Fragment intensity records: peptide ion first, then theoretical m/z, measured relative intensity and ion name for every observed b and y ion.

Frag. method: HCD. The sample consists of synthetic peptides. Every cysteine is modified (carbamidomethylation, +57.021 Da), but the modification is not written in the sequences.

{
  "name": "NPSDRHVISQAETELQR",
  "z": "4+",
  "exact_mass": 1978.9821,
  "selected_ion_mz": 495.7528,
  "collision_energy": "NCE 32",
  "Mz": [175.119, 208.634, 212.103, 303.178, 323.680, 354.165, 403.699, 414.162, 416.262, 460.241, 487.749, 503.757, 522.250, 545.304, 561.292, 567.786, 590.303, 603.305, 637.341, 646.352, 667.826, 707.322, 718.350, 775.394, 806.390, 846.432, 903.442, 919.474, 1006.506],
  "intensity": [29, 4, 6, 36, 5, 11, 28, 3, 95, 28, 3, 30, 2, 56, 4, 53, 2, 52, 2, 100, 21, 15, 6, 16, 15, 4, 2, 17, 4],
  "assignment": ["y1", "y3^2+", "b2", "y2", "y5^2+", "b6^2+", "b7^2+", "b4", "y3", "b8^2+", "y8^2+", "b9^2+", "b14^3+", "y4", "y14^3+", "b10^2+", "y15^3+", "b11^2+", "y11^2+", "y5", "b12^2+", "b6", "b13^2+", "y6", "b7", "y7", "b16^2+", "b8", "b9"]
}

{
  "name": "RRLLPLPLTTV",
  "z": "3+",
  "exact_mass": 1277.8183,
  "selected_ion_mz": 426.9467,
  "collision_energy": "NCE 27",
  "Mz": [118.086, 219.134, 270.192, 318.719, 375.261, 423.787, 480.329, 530.853, 581.377, 740.455, 749.514, 959.651],
  "intensity": [32, 41, 3, 2, 100, 47, 99, 65, 31, 16, 11, 2],
  "assignment": ["y1", "y2", "b4^2+", "b5^2+", "b6^2+", "b7^2+", "b8^2+", "b9^2+", "b10^2+", "y7", "b6", "b8"]
}

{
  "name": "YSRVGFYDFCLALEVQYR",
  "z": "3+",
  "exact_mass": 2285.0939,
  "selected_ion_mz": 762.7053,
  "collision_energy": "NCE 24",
  "Mz": [175.119, 338.182, 404.222, 407.204, 439.740, 466.241, 494.730, 496.282, 565.309, 568.264, 576.298, 648.279, 649.832, 694.352, 704.821, 710.362, 740.340, 796.882, 807.436, 861.403, 873.425, 878.473, 910.937, 988.452, 991.557, 1135.521, 1151.588, 1295.551, 1408.635, 1479.673],
  "intensity": [8, 19, 8, 5, 5, 27, 11, 5, 59, 11, 8, 32, 5, 95, 27, 8, 54, 16, 100, 19, 8, 97, 5, 22, 41, 19, 14, 14, 11, 11],
  "assignment": ["y1", "y2", "y6^2+", "b3", "y7^2+", "y3", "b8^2+", "y8^2+", "y4", "b9^2+", "y9^2+", "b10^2+", "y10^2+", "y5", "b11^2+", "b6", "b12^2+", "b13^2+", "y6", "b14^2+", "b7", "y7", "b15^2+", "b8", "y8", "b9", "y9", "b10", "b11", "b12"]
}

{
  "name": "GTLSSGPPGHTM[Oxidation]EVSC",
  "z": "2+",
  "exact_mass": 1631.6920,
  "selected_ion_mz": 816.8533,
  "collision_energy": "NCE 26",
  "Mz": [159.076, 179.048, 266.081, 272.160, 359.193, 365.149, 503.246, 565.734, 594.245, 634.782, 637.761, 681.277, 684.317, 727.833, 737.819, 936.355, 992.480, 1033.408, 1130.460, 1139.515, 1187.482, 1268.558, 1274.514, 1361.546, 1367.626, 1454.658],
  "intensity": [3, 45, 100, 4, 19, 8, 13, 5, 4, 7, 5, 9, 7, 12, 8, 4, 5, 12, 62, 8, 36, 12, 23, 16, 39, 7],
  "assignment": ["b2", "y1", "y2", "b3", "b4", "y3", "b6", "y10^2+", "y11^2+", "b13^2+", "y12^2+", "y13^2+", "b14^2+", "b15^2+", "y14^2+", "y8", "b11", "y9", "y10", "b12", "y11", "b13", "y12", "y13", "b14", "b15"]
}

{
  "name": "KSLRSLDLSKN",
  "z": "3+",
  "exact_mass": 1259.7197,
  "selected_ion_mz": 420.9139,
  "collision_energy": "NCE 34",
  "Mz": [133.061, 216.134, 261.156, 329.218, 348.188, 400.735, 457.277, 461.272, 500.793, 523.304, 566.820, 576.299, 685.436, 800.462, 913.547, 1000.579],
  "intensity": [100, 74, 29, 10, 16, 16, 6, 13, 13, 10, 52, 6, 3, 32, 13, 23],
  "assignment": ["y1", "b2", "y2", "b3", "y3", "b7^2+", "b8^2+", "y4", "b9^2+", "y9^2+", "y10^2+", "y5", "b6", "b7", "b8", "b9"]
}